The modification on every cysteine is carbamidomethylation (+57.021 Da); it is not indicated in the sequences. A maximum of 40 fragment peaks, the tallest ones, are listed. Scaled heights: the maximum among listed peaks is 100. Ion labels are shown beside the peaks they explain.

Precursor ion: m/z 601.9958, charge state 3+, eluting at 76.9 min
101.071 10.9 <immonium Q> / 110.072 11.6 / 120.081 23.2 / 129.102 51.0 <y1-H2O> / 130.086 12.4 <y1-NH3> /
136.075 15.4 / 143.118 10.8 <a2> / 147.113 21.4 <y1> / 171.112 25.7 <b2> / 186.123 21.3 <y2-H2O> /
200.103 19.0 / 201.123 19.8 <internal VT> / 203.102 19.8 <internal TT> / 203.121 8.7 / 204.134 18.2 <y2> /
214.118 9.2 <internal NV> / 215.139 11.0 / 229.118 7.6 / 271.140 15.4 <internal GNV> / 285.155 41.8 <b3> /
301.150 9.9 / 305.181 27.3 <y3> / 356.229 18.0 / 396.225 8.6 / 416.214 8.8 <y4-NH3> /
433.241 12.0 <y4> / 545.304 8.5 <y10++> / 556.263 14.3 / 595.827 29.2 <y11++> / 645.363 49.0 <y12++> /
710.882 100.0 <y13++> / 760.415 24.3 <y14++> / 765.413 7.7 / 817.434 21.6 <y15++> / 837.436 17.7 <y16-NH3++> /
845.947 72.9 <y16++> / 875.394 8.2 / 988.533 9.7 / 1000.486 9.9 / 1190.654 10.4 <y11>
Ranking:
  IGNVMVTTSRNVVQTGK | 99%
Source protein: Late secretory pathway protein AVL9 homolog (AVL9, Q8NBF6)
Protein's organism: Homo sapiens
Precursor neutral mass: 1802.966 Da
Stretches of unproven order: T8-V13

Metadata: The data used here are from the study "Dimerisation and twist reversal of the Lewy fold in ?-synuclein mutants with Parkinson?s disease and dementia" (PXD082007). Source organism: Homo sapiens. Experimental condition: material: brain; extract: sarkosyl-insoluble fraction; method: label-free LC-MS/MS, Q Exactive Plus. The enzyme used for digestion was trypsin. Fragmentation was carried out by HCD.